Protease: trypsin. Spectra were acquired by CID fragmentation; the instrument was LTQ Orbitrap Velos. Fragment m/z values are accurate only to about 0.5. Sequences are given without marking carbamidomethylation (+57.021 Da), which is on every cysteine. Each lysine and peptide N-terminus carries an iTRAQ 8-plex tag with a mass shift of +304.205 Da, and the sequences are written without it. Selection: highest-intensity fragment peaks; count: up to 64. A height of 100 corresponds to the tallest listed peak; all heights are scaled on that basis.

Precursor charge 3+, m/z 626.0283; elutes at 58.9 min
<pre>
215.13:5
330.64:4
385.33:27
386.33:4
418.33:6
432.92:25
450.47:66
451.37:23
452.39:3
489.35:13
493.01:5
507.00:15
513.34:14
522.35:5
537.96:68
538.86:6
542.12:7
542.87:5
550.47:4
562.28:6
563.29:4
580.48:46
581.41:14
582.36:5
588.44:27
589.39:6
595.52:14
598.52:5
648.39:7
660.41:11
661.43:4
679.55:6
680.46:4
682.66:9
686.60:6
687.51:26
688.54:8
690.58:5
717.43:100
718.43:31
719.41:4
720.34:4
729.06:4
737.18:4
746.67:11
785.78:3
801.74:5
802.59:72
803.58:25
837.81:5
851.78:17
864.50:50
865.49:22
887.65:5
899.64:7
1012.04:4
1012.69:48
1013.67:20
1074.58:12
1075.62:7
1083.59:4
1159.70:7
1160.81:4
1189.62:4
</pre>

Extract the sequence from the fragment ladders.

The precursor at m/z 626.0283 with charge 3+ has a neutral mass of 1875.063 Da.

From a start of water plus a proton (19.018), the y ions read from the C-terminal end:
y? 385.33: +366.31 = unidentified residues
y? 513.34: +128.01 = Q
y? 660.41: +147.07 = maybe F, or M(+15.99)
y? 717.43: +57.02 = G
y? 864.50: +147.07 = F
y? 1074.58: +210.08 = a gap (could be L/I + P, in either order)
y? 1189.62: +115.04 = D
Between the last y ion and the whole peptide (MH+): 686.45 = unidentified residues

b ladder, starting at 1.007 for a proton, read from the N-terminus:
b1 418.33: +417.32 = L/I with the terminal +304.21
b3 588.44: +170.11 = a gap (could be A + V, or G + L/I, in either order)
b4 687.51: +99.07 = V
b5 802.59: +115.08 = D
b6 899.64: +97.05 = P
b7 1012.69: +113.05 = L/I
b8 1159.70: +147.01 = F

Partial sequence: L[170.11 Da]VDPLFG[147.07 Da]Q[366.31 Da]. Read L as L or I.

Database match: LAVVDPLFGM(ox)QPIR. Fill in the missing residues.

AV weighs 170.106, for the gap of 170.11.
M(ox) weighs 147.035, for the gap of 147.07.
PIR weighs 366.238, for the gap of 366.31.
Calculated mass 1875.059 Da; observed 1875.063 Da.

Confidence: 0.99
Annotation:
y3 385.33
y3 isotope 386.33
b1 418.33
y7++ 432.92
b6++ 450.47
b2 or y8++ 489.35
b7++ 507.00
y4 513.34
y9++ 537.96
b8++ 580.48
b3 588.44
b3 isotope 589.39
y10++ 595.52
y5 660.41
y5 isotope 661.43
b10++ 682.66
b4 687.51
b4 isotope 688.54
y6 717.43
y6 isotope 718.43
b11++ 746.67
b5 802.59
b5 isotope 803.58
b13++ 851.78
y7 864.50
y7 isotope 865.49
b6 899.64
b7 1012.69
b7 isotope 1013.67
y9 1074.58
y9 isotope 1075.62
b8 1159.70
b8 isotope 1160.81
y10 1189.62